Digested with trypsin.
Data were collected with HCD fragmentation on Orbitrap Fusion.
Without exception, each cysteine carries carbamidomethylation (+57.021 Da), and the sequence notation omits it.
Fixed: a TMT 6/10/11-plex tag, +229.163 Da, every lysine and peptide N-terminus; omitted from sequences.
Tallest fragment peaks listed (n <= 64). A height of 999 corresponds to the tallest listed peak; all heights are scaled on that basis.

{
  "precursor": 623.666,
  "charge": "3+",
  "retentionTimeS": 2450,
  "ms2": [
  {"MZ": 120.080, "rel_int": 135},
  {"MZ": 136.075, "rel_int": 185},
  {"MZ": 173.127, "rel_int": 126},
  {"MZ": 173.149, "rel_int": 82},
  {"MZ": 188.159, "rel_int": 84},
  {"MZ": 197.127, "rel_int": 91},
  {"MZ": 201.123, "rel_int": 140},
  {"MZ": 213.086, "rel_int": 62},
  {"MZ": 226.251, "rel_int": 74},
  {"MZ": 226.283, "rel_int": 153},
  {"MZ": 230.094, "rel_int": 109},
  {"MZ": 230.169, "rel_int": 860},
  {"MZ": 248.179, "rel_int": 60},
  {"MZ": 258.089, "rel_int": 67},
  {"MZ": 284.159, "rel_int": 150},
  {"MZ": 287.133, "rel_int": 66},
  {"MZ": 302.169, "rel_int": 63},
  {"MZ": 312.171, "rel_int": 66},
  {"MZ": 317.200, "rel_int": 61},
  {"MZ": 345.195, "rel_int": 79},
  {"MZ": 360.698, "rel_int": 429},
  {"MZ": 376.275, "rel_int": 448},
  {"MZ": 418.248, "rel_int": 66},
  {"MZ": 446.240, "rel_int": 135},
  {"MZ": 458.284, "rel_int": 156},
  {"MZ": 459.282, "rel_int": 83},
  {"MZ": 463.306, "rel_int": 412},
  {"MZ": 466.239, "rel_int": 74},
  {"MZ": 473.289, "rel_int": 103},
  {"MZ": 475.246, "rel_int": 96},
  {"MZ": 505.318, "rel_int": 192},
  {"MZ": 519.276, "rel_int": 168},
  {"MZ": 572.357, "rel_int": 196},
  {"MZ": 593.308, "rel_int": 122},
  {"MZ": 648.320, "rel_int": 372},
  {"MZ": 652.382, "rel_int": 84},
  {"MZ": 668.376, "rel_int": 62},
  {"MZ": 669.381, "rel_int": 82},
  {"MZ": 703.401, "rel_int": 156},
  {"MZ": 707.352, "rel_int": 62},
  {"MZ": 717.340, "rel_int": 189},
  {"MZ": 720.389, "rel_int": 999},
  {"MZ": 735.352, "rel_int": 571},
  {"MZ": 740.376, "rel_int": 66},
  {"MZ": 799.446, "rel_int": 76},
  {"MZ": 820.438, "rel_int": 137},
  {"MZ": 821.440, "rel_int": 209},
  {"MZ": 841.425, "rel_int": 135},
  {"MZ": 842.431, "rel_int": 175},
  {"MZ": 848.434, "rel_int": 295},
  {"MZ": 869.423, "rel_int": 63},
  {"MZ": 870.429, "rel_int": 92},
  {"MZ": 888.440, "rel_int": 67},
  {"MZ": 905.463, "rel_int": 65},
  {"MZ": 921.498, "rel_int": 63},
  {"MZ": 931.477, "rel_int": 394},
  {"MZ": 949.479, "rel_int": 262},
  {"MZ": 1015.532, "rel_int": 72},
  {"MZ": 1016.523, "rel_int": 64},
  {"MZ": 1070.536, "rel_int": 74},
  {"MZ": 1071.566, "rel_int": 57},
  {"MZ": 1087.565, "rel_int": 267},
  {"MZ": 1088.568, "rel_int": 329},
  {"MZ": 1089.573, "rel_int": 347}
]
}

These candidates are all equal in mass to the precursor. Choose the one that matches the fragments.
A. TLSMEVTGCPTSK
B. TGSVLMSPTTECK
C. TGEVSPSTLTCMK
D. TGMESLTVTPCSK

Option D, TGMESLTVTPCSK. How many b and y ions does each candidate match? 3 for A, 2 for B, 1 for C and 11 for D.

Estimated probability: 0.99
Annotated peaks: y1 (376.275); y2 (463.306); y3^2 (312.171); y4 (720.389); y4^2 (360.698); y5 (821.440); b3 (519.276); b4 (648.320); b5 (735.352); b6 (848.434); b7 (949.479); b5-18 (717.340); b7-18 (931.477); a5 (707.352); a6 (820.438); int SL-28 (173.127); int SL (201.123); int PC-28 (230.094); int PC (258.089); int SLT-18 (284.159); int SLT (302.169); whole tag (230.169)